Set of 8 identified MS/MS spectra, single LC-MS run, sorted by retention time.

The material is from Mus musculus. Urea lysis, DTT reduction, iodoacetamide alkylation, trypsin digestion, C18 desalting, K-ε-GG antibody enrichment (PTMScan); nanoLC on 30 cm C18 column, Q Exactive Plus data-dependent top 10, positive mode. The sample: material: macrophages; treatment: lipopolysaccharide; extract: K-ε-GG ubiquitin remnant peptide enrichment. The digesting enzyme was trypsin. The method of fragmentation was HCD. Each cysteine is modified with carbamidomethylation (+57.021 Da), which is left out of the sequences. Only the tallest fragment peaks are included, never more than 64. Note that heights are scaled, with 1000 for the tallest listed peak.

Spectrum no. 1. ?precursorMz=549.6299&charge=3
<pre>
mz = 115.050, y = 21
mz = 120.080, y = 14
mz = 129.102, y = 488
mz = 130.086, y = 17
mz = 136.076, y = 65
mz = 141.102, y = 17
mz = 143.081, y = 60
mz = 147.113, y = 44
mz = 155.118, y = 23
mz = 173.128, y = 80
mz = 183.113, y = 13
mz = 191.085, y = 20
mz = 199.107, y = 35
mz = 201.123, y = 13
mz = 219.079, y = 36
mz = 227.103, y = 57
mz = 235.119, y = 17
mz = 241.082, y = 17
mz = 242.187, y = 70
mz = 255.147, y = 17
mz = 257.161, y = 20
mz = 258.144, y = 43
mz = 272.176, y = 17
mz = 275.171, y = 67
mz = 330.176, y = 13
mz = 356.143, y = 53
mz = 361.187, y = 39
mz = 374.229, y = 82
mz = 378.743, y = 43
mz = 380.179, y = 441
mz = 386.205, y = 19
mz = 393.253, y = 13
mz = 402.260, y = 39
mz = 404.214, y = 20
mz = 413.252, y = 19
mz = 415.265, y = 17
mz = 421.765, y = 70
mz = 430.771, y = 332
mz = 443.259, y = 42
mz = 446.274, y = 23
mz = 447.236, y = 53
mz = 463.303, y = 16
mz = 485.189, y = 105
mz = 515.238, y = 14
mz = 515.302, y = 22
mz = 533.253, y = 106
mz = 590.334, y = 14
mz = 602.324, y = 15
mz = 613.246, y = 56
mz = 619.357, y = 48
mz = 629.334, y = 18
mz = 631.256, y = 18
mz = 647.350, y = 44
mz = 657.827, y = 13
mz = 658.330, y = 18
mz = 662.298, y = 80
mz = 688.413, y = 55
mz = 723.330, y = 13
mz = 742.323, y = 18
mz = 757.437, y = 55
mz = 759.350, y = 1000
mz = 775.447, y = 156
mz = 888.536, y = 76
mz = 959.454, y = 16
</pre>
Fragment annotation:
y1 147.11
y2 275.17
y3 404.21
y4 533.25
y5 662.30
y6 759.35
y6^2 380.18
b2 242.19
b4 446.27
b5 688.41
b6 775.45
b7 888.54
y1-H2O 129.10
y1-NH3 130.09
y2-H2O 257.16
y2-NH3 258.14
y3-H2O 386.21
y6-NH3 742.32
b3-H2O^2 141.10
b6-H2O 757.44
internal SI-CO 173.13
internal SI-H2O 183.11
internal PE-CO 199.11
internal SI 201.12
internal PE 227.10
internal K[+114.0429]S 330.18
internal PEE 356.14
internal K[+114.0429]SI 443.26
internal GFK[+114.0429] 447.24
internal PEEE 485.19
internal PEEEQ 613.25
imm(F) 120.08
Proposed peptide: LKGFK[+114.0429]SIPEEEQK, 99%
Molecular formula: C73H119N19O24
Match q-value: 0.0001
Residues the ladder does not order: L1-K2, G3-F4

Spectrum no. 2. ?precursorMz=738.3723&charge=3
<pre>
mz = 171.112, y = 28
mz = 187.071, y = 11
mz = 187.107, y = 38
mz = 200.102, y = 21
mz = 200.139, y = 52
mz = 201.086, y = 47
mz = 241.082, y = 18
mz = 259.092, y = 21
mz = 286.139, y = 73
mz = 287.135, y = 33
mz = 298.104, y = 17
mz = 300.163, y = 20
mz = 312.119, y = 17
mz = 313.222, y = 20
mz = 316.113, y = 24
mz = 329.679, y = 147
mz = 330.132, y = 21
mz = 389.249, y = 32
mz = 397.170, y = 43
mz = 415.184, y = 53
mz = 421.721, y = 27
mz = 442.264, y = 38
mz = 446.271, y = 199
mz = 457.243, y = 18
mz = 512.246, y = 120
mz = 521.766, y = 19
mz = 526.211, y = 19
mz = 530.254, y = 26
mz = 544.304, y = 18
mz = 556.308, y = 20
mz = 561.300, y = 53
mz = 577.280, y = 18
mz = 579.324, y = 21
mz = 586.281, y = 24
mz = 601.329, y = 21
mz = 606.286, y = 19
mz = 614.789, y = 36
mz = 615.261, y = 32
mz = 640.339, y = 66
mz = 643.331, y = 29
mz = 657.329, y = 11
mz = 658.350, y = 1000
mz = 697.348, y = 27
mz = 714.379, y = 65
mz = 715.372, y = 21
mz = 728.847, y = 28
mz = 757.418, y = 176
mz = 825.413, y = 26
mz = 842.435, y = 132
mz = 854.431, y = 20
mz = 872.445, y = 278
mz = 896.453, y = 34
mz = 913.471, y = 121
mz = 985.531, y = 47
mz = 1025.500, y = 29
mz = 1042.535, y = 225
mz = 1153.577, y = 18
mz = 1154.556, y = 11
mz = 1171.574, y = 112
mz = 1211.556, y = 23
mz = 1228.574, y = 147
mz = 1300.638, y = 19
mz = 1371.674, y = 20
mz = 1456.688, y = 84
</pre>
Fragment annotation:
y2 389.25
y3 446.27
y4 561.30
y5 658.35
y5^2 329.68
y6 757.42
y7 872.45
y8 985.53
y11 1300.64
y12 1371.67
b2 200.14
b3 313.22
b4 442.26
b5 556.31
b7 714.38
b8 842.44
b8^2 421.72
b9 913.47
b9^2 457.24
b10^2 521.77
b11^2 586.28
b12 1228.57
b12^2 614.79
b14 1456.69
b14^2 728.85
y5-H2O 640.34
y7-H2O 854.43
y10-H2O 1153.58
y10-NH3 1154.56
b7-NH3 697.35
b8-NH3 825.41
b9-NH3 896.45
b11-H2O^2 577.28
b12-NH3 1211.56
internal GL 171.11
internal EG 187.07
internal AQ 200.10
internal AE 201.09
internal EE-H2O 241.08
internal EE 259.09
internal GLD 286.14
internal SAQ 287.14
internal EEG-H2O 298.10
internal GK[+114.0429] 300.16
internal EEG 316.11
internal EGLD 415.18
internal PDGK[+114.0429] 512.25
Proposed peptide: AKLENSAQAEEGLDVPDGK[+114.0429]K, 99%
Molecular formula: C92H153N27O36
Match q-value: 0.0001
Protein: E3 ubiquitin-protein ligase Mdm2 (Mdm2, P23804)
Residues: 343-362
Residues the ladder does not order: A1-K2, S6-A7, K19-K20

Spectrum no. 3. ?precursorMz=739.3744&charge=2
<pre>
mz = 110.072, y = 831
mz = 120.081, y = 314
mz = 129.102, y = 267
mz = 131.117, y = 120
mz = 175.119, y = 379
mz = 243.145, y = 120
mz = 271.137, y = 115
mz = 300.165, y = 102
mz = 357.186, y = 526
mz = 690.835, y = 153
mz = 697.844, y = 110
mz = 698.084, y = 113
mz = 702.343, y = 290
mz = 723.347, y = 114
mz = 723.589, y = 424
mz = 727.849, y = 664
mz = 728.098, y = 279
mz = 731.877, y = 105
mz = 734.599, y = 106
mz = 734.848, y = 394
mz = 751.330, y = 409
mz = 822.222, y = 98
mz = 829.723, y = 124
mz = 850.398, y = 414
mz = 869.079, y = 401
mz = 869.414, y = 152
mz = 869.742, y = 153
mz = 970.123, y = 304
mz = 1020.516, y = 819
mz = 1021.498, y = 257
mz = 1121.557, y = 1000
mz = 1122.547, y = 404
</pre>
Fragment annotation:
y1 175.12
y6 751.33
y7 850.40
y9 1020.52
y10 1121.56
b2 357.19
Proposed peptide: NK[+114.0429]TGLVSSTWDR, 90%
Molecular formula: C62H100N20O22
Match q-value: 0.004
Protein: DCC-interacting protein 13-alpha (Appl1, Q8K3H0)
Residues: 288-299
Residues the ladder does not order: N1-K2, G4-L5, S7-D11

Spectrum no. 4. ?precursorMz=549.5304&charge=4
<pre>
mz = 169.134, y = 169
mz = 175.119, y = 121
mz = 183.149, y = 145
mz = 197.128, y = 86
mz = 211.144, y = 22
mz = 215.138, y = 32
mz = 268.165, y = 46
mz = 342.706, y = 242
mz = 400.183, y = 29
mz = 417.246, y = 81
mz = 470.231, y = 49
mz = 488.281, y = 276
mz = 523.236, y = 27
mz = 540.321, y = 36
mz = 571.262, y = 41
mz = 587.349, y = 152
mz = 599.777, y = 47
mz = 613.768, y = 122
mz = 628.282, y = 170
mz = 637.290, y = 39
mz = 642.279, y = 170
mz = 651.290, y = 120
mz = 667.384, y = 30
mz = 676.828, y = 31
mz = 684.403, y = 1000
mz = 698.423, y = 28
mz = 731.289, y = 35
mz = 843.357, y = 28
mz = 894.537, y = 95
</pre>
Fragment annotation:
y1 175.12
y3 417.25
y4 488.28
y5 587.35
y6 684.40
y6^2 342.71
y8 894.54
b10^2 651.29
y6-NH3 667.38
b10-H2O^2 642.28
internal PV-CO 169.13
internal PL-CO 183.15
internal PV 197.13
internal PL 211.14
internal PVA 268.17
Proposed peptide: ESK[+114.0429]YGAHNYHPLPVALER, 90%
Molecular formula: C98H147N29O29
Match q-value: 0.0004
Protein: Ornithine aminotransferase, mitochondrial (Oat, P29758)
Residues: 47-64
Residues the ladder does not order: E1-H10, P11-L12, L16-E17

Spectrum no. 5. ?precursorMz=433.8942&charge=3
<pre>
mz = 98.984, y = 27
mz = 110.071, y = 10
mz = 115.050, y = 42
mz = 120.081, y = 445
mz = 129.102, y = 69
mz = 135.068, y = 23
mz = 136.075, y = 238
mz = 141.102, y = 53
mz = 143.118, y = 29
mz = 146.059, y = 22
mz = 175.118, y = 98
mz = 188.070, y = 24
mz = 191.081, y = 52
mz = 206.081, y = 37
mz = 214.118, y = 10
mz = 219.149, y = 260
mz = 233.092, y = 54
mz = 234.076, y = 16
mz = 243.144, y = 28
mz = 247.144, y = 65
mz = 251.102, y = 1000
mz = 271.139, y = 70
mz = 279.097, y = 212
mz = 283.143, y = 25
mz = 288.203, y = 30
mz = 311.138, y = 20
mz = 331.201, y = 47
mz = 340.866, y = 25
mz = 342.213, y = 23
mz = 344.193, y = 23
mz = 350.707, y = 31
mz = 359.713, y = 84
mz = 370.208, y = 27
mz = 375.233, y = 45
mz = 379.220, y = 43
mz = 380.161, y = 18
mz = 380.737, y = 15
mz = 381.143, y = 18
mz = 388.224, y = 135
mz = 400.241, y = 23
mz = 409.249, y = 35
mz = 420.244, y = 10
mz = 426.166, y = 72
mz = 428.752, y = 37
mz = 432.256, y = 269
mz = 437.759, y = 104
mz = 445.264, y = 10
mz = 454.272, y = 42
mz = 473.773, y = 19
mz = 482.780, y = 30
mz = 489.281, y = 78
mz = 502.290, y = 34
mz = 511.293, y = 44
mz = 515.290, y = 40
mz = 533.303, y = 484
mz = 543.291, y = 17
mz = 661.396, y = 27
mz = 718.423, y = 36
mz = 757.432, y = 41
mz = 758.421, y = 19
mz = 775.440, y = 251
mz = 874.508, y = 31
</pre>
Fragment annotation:
y1 175.12
y2 288.20
y3 375.23
y4 432.26
y5 533.30
y6 775.44
y6^2 388.22
y7 874.51
y7^2 437.76
y8^2 511.29
b2 279.10
b3 426.17
y5-H2O 515.29
y6-H2O 757.43
y6-NH3 758.42
y6-H2O^2 379.22
y7-H2O^2 428.75
y8-H2O^2 502.29
a2 251.10
internal FV-CO 219.15
internal FV 247.14
internal YF-CO 283.14
internal YF 311.14
internal VK[+114.0429] 342.21
internal K[+114.0429]T 344.19
internal FVK[+114.0429] 489.28
imm(F) 120.08
imm(Y) 136.08
Proposed peptide: DYFVK[+114.0429]TGSIR, 99%
Molecular formula: C58H90N16O18
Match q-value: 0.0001
Protein: RNA-binding protein 47 (Rbm47, Q91WT8)
Residues: 372-381
Residues the ladder does not order: D1-Y2

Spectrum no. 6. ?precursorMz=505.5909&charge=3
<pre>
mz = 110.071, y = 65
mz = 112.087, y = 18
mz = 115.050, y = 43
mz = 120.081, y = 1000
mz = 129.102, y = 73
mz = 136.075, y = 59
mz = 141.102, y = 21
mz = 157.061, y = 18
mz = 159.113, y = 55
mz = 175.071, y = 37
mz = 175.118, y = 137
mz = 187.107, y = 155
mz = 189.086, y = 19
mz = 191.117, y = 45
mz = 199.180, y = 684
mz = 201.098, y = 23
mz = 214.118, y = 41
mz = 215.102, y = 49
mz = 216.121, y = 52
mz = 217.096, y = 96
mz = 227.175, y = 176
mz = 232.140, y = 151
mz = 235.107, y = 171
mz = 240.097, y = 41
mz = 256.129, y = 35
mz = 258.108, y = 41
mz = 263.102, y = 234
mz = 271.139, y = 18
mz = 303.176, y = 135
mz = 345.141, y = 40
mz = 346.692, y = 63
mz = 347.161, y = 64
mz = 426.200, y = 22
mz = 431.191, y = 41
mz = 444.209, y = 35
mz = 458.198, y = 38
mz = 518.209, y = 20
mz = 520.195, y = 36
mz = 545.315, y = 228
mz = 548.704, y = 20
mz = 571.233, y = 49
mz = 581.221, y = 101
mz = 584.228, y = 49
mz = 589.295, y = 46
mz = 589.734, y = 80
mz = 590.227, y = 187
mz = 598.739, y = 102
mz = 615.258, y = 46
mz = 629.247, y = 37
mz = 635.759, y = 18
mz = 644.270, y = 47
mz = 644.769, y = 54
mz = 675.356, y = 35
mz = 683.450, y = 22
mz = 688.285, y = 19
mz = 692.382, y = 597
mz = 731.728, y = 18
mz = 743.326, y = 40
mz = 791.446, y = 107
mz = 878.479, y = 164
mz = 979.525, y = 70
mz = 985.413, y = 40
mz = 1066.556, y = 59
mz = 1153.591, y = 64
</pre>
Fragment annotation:
y1 175.12
y2 303.18
y3 545.32
y4 692.38
y4^2 346.69
y5 791.45
y6 878.48
y7 979.53
y8 1066.56
y9 1153.59
b2 263.10
y4-NH3 675.36
b4-H2O 431.19
a2 235.11
internal SS-H2O 157.06
internal VS-CO 159.11
internal SS 175.07
internal VS 187.11
internal ST 189.09
internal DV 215.10
imm(R-NH3) 112.09
imm(F) 120.08
Proposed peptide: FDVSSTSVFK[+114.0429]QR, 99%
Molecular formula: C66H103N19O22
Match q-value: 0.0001
Protein: Protein Niban 2 (Niban2, Q8R1F1)
Residues: 421-432
Residues the ladder does not order: F1-D2

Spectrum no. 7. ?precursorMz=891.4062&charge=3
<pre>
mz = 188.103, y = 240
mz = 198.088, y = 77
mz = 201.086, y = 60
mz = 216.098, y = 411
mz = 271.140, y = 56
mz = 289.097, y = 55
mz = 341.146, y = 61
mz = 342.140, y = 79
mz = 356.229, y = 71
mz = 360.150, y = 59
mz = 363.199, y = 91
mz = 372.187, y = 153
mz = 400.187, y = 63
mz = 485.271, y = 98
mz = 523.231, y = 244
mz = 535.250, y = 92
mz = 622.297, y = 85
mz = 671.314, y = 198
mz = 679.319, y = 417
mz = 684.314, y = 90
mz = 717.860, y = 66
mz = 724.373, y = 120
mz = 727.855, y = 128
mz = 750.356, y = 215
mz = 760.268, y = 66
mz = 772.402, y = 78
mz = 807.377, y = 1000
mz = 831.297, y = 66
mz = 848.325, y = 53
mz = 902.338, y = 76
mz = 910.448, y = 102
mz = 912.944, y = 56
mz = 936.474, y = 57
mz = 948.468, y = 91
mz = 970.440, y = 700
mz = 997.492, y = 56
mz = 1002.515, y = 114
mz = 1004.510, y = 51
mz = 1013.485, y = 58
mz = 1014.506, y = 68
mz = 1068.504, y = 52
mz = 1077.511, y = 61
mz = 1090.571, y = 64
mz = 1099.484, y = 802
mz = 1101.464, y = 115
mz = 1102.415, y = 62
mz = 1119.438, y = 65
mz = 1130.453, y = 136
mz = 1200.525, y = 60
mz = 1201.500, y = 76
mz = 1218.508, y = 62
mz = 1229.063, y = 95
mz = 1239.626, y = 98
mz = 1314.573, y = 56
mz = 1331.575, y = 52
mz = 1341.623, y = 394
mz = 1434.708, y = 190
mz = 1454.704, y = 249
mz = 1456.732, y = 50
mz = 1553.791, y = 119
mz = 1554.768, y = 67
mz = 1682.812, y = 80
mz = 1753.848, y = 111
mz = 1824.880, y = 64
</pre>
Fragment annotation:
y3 363.20
y4 523.23
y5 622.30
y6 679.32
y7 750.36
y8 807.38
y9 970.44
y10 1099.48
y11 1341.62
y11^2 671.31
y12 1454.70
y12^2 727.86
y14 1682.81
y15 1753.85
y16 1824.88
y16^2 912.94
y17^2 948.47
y22^2 1229.06
b2 216.10
b4 360.15
b8 848.33
b11 1119.44
b12 1218.51
b13 1331.58
y19-NH3^2 1068.50
b2-H2O 198.09
b4-H2O 342.14
b8-NH3 831.30
b9-NH3 902.34
b11-NH3 1102.42
b13-NH3 1314.57
a2 188.10
internal EA 201.09
internal CQ 289.10
internal LK[+114.0429] 356.23
internal K[+114.0429]E 372.19
internal LK[+114.0429]E 485.27
internal K[+114.0429]EY 535.25
Proposed peptide: NTGSCQEAAAEVLK[+114.0429]EYGAGVCSTR, 99%
Molecular formula: C107H174N34O42S2
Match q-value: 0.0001
Protein: Serine palmitoyltransferase 2 (Sptlc2, P97363)
Residues: 182-205
Residues the ladder does not order: N1-T2, G3-S4, C5-E7, S22-R24

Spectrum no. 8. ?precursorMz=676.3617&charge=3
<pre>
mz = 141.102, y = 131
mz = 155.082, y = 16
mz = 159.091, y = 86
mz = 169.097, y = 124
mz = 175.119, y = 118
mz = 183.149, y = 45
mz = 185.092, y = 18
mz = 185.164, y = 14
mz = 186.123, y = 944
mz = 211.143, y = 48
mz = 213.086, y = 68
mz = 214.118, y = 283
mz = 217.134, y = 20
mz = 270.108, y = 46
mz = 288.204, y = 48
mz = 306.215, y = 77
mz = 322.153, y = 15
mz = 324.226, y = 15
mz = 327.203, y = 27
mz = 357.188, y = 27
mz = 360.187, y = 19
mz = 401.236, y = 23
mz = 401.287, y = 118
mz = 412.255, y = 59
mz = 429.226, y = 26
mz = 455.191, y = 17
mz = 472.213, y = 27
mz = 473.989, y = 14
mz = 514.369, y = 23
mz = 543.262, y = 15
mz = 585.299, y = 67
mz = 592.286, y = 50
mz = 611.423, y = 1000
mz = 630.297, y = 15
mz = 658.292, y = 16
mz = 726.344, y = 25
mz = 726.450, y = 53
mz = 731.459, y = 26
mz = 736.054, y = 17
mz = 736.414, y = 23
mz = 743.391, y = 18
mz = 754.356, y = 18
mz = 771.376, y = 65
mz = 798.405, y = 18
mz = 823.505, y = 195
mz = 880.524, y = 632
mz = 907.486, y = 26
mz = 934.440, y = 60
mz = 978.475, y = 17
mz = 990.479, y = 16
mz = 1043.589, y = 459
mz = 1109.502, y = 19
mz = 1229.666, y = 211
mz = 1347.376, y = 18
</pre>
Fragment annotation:
y1 175.12
y2 288.20
y3 401.29
y4 514.37
y5 611.42
y5^2 306.22
y6 726.45
y7 823.51
y7^2 412.26
y8 880.52
y9 1043.59
y10 1229.67
y14^2 907.49
b2 214.12
b3 327.20
b6 798.41
a2 186.12
internal GP 155.08
internal PI-CO 183.15
internal PD-CO 185.09
internal PI 211.14
internal PD 213.09
internal GPD 270.11
internal PIL 324.23
internal NK[+114.0429] 357.19
internal K[+114.0429]W 429.23
internal DNK[+114.0429] 472.21
internal LDNK[+114.0429] 585.30
internal K[+114.0429]WY 592.29
internal DNK[+114.0429]W 658.29
imm(W) 159.09
Proposed peptide: NVLDNK[+114.0429]WYGPDPILIR, 99%
Molecular formula: C93H143N25O26
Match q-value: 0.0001
Residues the ladder does not order: N1-V2, D4-K6